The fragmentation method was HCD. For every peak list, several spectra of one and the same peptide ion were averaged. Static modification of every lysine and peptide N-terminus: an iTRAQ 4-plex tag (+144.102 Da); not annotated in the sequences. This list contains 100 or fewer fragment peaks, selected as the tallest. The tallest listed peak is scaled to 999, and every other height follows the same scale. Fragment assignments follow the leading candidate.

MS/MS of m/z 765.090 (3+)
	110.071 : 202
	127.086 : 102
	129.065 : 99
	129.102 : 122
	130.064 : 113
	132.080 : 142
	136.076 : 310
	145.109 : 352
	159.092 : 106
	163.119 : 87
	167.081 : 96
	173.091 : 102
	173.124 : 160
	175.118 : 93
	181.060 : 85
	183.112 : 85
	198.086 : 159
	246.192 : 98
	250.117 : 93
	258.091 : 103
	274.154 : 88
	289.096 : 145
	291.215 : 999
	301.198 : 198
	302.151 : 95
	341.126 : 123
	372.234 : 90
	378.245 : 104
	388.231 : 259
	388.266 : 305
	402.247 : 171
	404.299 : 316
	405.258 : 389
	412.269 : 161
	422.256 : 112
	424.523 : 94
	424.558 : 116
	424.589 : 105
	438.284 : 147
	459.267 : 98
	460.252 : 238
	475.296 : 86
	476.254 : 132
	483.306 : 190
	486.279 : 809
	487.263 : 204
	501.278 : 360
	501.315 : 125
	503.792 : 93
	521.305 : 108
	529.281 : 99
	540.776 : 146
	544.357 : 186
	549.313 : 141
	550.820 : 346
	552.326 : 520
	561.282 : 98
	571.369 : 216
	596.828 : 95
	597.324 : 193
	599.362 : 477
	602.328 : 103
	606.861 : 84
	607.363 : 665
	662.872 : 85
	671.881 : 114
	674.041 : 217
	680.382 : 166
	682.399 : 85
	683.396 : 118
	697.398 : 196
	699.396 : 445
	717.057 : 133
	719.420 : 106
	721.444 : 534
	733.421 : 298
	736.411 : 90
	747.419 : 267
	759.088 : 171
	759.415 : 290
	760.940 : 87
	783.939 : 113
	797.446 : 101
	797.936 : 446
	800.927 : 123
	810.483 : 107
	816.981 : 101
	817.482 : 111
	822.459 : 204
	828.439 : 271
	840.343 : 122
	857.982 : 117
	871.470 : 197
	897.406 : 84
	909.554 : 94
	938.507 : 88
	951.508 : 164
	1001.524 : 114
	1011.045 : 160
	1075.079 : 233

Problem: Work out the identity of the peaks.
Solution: 291.215 = y1, 405.258 = y2, 552.326 = y3, 699.396 = y4, 828.439 = y5, 550.820 = y6²⁺, 607.363 = y7²⁺, 671.881 = y8²⁺, 736.411 = y9²⁺, 800.927 = y10²⁺, 674.041 = y12³⁺, 274.154 = b1, 822.459 = b4, 951.508 = b5, 476.254 = b5²⁺, 540.776 = b6²⁺, 597.324 = b7²⁺, 733.421 = b8²⁺, 797.936 = b9²⁺, 871.470 = b10²⁺, 388.231 = y2-NH3, 662.872 = y8-H2O²⁺, 759.088 = parent-H2O³⁺, 759.415 = parent-NH3³⁺, 549.313 = FKE internal, 145.109 = whole tag

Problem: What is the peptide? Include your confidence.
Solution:
  EFKEEELKEFFNK, near certain